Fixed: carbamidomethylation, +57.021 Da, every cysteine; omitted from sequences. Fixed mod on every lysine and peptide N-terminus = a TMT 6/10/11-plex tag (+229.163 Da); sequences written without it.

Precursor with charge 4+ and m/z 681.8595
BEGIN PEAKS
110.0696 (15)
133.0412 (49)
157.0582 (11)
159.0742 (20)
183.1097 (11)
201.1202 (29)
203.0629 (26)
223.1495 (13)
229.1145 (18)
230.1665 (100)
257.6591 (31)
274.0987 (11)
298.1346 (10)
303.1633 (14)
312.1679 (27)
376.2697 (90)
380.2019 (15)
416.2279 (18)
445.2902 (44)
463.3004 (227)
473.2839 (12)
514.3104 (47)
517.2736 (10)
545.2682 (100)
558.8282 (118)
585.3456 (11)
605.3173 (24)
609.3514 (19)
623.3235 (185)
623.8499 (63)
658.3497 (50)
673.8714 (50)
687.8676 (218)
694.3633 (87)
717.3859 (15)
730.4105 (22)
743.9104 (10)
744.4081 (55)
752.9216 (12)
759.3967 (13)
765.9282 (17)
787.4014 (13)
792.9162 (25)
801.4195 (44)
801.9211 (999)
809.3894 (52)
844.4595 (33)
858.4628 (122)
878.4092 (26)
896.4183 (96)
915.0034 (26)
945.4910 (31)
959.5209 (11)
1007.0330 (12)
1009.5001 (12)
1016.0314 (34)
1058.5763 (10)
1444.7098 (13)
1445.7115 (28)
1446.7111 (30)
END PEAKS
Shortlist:
#1 GEEITKEEIDILSDACSK - almost certain
PTMs: only the fixed ones; Chemical formula: C108[13C]12H201N24[15N]3O41S; Monoisotopic mass: 2723.4508 Da; Intensity explained: 84%; Bond coverage: 15 of 17; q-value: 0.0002; Protein: Mitochondrial proton/calcium exchanger protein (Letm1, Q9Z2I0); Protein positions: 536-553; Organism: Mus musculus; Observed mass: 2723.409 Da; Order taken from the database: G1-E2
Fragment annotation:
133.0412 → Imm-C(cam)
183.1097 → int(LS-H2O)
201.1202 → int(LS)
203.0629 → int(SD)
223.1495 → y2-H2O²⁺
229.1145 → int(ID)
230.1665 → intact tag
274.0987 → int(SDA)
303.1633 → y3-H2O²⁺
312.1679 → y3²⁺
376.2697 → y1
416.2279 → b2
445.2902 → y2-H2O
463.3004 → y2
517.2736 → a3
545.2682 → b3
558.8282 → b6²⁺
605.3173 → y3-H2O
623.3235 → y3
658.3497 → b4
687.8676 → b8²⁺
694.3633 → y4
717.3859 → int(TKEE)
744.4081 → b9²⁺
759.3967 → b5
792.9162 → b10-H2O²⁺
801.9211 → b10²⁺
809.3894 → y5
858.4628 → b11²⁺
878.4092 → y6-H2O
896.4183 → y6
915.0034 → b12²⁺
1007.0330 → b14-H2O²⁺
1009.5001 → y7
1016.0314 → b14²⁺

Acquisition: Species of origin: Mus musculus. Conditions of this sample: run type: fraction series; material: striatum; mixed conditions: vehicle + L-dopa and sitagliptin + L-dopa; fraction: fraction 09. Cleavage enzyme: trypsin. Recorded with HCD fragmentation (instrument: Orbitrap Exploris 240).